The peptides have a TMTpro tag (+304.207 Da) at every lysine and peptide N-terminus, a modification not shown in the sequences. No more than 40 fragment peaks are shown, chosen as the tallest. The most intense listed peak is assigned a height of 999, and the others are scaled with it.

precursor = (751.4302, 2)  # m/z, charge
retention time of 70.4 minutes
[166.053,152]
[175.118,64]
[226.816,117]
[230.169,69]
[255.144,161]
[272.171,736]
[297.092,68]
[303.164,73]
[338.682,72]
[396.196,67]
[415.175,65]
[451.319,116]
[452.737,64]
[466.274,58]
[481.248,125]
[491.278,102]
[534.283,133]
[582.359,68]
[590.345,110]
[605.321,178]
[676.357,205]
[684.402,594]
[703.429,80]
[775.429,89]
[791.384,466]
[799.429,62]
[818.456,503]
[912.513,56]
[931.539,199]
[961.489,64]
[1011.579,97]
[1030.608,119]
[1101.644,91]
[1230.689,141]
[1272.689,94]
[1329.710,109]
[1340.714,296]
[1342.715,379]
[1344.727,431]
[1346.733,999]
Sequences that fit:
  GEVLDIVAEPR	0.99
Modifications: only the fixed ones | Chemical formula: C60[13C]7H113N15[15N]2O21 | Theoretical neutral mass: 1500.8472 Da | Order not shown by the fragments: G1-E2
Annotated peaks: 175.118 is y1 +R, 272.171 is y2 +P, 684.402 is y6, 799.429 is y7 +D, 912.513 is y8 +L, 1011.579 is y9 +V, 491.278 is b2 +GE, 590.345 is b3 +V, 703.429 is b4 +L, 818.456 is b5 +D, 931.539 is b6 +I, 1030.608 is b7 +V, 1101.644 is b8 +A, 1230.689 is b9 +E, 255.144 is y2-NH3
Probable co-eluting peptide: NDAADLGAAGGMGGMGGMGGMM(ox) [z=3] - 166.053 is y1, 297.092 is y2, 534.283 is b2, 605.321 is b3, 676.357 is b4, 791.384 is b5, 961.489 is b7

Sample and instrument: Enzyme: trypsin. Instrument: Orbitrap Fusion Lumos.